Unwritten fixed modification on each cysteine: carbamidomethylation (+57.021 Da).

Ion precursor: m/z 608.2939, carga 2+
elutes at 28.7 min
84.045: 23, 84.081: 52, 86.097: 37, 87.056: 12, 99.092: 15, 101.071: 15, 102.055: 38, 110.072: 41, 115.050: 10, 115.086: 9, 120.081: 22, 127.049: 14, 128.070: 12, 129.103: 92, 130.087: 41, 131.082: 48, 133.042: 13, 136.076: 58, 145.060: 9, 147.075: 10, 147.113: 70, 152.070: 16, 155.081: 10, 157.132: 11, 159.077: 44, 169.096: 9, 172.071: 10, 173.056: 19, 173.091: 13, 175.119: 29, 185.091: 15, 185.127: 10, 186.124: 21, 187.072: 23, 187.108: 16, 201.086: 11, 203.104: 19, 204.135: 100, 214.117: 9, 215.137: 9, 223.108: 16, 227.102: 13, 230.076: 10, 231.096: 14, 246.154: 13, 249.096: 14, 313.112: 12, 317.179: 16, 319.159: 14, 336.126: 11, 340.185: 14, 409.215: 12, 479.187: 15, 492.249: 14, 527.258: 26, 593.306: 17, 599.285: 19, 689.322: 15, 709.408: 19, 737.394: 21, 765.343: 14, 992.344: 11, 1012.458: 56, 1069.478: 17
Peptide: (pyro)-QTGTRPICDGK (very high, 99%)
Modified residues: cyclisation to pyroglutamate on the N-terminus; Monoisotopic mass: 1214.5714 Da; Mass error: +1.5 ppm; Bonds covered: 5 of 10; Protein match: Iron-binding zinc finger CDGSH type domain-containing protein (cisd-3.2, Q9BKQ9); Protein positions: 104-114; Order taken from the database: Q1-R5, P6-I7
Assigned peaks: 204.135 = y2 | 129.103 = y1-H2O | 147.113 = y1 | 1012.458 = b9 | 84.081 = imm K-NH3 | 130.087 = y1-NH3 | 86.097 = imm L/I | 527.258 = b5 | 84.045 = a1 | 186.124 = y2-H2O | 737.394 = b7 | 599.285 = prec-H2O++ | 1069.478 = b10 | 187.108 = y2-NH3 | 479.187 = y4 | 185.091 = a2 | 689.322 = y6 | 101.071 = imm Q | 319.159 = y3 | 133.042 = imm C(cam)

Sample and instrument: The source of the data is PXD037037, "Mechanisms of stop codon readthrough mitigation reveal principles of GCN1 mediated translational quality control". The study's record names Caenorhabditis elegans and Homo sapiens. Cleaved with trypsin. The spectra come from Q Exactive HF, and fragmentation was by HCD.